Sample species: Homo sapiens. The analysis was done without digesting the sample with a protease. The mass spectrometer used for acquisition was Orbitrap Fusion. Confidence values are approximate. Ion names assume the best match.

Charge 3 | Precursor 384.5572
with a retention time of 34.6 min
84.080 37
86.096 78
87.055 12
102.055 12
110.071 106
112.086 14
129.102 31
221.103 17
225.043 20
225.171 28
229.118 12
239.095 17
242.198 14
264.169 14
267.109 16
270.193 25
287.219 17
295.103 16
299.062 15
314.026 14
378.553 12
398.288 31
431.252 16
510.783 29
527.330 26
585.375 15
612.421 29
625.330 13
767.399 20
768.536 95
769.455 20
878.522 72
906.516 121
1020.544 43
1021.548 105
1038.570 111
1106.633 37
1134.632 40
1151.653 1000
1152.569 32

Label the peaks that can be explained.
84.08 -> K-NH3 immonium, 86.10 -> L/I immonium, 87.06 -> N immonium, 102.06 -> E immonium, 110.07 -> H immonium, 112.09 -> R-NH3 immonium, 229.12 -> y2-NH3, 242.20 -> a2, 264.17 -> b4 2+, 270.19 -> b2, 378.55 -> p-H2O 3+, 398.29 -> b3, 510.78 -> b8 2+, 527.33 -> b4, 625.33 -> y5, 769.46 -> b6, 878.52 -> a7, 906.52 -> b7, 1151.65 -> p

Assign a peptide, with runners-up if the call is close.
- RLKEIEHNL: confident

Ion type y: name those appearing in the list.
y5.

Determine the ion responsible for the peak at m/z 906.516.
m/z 906.516 represents b7, namely the first 7 residues (RLKEIEH), charge 1+.